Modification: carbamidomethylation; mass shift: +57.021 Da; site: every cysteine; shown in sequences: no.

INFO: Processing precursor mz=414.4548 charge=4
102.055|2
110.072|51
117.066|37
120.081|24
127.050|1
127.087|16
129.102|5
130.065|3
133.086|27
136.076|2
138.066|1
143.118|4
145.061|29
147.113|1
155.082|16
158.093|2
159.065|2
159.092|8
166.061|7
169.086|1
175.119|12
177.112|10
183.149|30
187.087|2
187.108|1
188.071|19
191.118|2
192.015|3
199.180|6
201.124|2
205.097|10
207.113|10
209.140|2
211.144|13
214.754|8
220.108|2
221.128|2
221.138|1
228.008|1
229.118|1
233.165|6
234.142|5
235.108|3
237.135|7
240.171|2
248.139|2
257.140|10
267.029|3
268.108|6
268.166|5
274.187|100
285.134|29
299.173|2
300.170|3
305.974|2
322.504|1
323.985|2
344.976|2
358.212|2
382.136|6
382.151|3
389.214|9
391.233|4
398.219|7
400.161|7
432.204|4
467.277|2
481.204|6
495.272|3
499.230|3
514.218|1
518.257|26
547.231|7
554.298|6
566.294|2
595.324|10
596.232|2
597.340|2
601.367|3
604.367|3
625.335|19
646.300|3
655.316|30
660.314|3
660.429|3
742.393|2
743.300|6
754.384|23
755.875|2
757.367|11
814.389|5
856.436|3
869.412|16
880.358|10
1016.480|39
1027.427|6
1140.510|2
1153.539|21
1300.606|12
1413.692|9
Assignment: SGPLFHFDVHEDVR (0.99)
Modifications: none | Theoretical neutral mass: 1653.7900 Da | Precursor error: +0.1 ppm | Intensity explained: 69% | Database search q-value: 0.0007 | Source protein: Protein XAP5 CIRCADIAN TIMEKEEPER (LOC104247420, A0A1U7YSC9) | Observed mass: 1653.790 Da | Residues whose order the peaks leave open: S1-G2
Fragment annotation: imm E 102.055; imm H 110.072; a2 117.066; imm F 120.081; b2-H2O 127.050; int. GP-CO 127.087; b2 145.061; int. GP 155.082; y1-NH3 158.093; y1 175.119; int. PL-CO 183.149; int. VH-CO 209.140; int. PL 211.144; int. VH 237.135; int. FH-CO 257.140; int. GPL 268.166; y2 274.187; int. FH 285.134; int. PLF 358.212; int. HED 382.136; y3 389.214; int. LFH 398.219; int. HFD 400.161; int. FHF 432.204; int. DVHE 481.204; int. PLFH 495.272; int. HFDV 499.230; y4 518.257; int. FHFD 547.231; y5 655.316; y6 754.384; y12²⁺ 755.875; int. PLFHFD 757.367; y7 869.412; y8 1016.480; y9 1153.539; y10 1300.606; y11 1413.692

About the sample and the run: Sample organism: Nicotiana benthamiana. Experimental condition: material: leaf; extract: streptavidin-enriched biotinylated proteins; treatment: biotin labelling; method: Q Exactive HF, top7; pooled peak list. Digest: trypsin. Fragments with a clear isotope pattern were recalculated as singly charged ions.